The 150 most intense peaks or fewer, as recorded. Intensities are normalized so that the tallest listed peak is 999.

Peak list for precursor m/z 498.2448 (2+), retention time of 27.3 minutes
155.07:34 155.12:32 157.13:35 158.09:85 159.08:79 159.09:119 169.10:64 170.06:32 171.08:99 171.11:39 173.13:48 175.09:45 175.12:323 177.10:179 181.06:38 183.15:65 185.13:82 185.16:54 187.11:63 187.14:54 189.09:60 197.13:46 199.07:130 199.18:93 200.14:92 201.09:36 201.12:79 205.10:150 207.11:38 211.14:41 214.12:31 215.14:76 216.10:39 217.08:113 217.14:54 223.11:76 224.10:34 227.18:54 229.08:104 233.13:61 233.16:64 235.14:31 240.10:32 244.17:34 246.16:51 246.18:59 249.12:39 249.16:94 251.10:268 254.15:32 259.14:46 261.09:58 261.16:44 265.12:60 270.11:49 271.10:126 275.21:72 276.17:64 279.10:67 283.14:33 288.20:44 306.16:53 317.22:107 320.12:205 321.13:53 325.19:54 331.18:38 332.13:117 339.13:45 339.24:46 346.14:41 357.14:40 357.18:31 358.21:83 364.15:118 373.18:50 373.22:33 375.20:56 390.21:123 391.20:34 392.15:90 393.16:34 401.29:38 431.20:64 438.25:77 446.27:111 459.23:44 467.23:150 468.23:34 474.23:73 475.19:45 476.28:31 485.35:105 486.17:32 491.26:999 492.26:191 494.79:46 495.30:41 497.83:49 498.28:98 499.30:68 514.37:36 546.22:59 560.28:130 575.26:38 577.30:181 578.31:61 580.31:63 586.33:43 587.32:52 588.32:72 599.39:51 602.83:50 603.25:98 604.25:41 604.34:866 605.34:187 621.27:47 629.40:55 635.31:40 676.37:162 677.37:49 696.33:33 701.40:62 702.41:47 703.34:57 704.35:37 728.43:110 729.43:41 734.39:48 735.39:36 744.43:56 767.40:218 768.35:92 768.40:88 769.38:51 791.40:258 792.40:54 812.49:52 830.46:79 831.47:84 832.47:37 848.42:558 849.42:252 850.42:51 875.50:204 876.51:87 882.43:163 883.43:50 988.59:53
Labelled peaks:
  246.18 y2 +VK
  317.22 y3 +A
  577.30 y5 +ME
  676.37 y6 +V
  791.40 y7 +D
  848.42 y8 +G
  205.10 b2 +FG
  320.12 b3 +D
  560.28 y5-NH3
  177.10 a2
  321.13 b3 iso1
  578.31 y5 iso1
  677.37 y6 iso1
  792.40 y7 iso1
  849.42 y8 iso1
  850.42 y8 iso2
Candidate sequences:
#1 FGDVMEAVK, probability 99%
Modified residues: none
Theoretical neutral mass: 994.4794 Da
Error: -4.3 ppm
Share of listed intensity explained: 19%
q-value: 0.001
Neutral mass: 994.475 Da
Residues the ladder does not order: M5-E6, V8-K9

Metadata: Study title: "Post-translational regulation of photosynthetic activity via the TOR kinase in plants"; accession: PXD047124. The analysed material came from Nicotiana benthamiana. Conditions of this sample: material: leaf; treatment: biotin labelling; time: 2 h; extract: streptavidin enrichment of biotinylated proteins. The sample was digested using trypsin. Fragmentation: HCD; instrument: Q Exactive.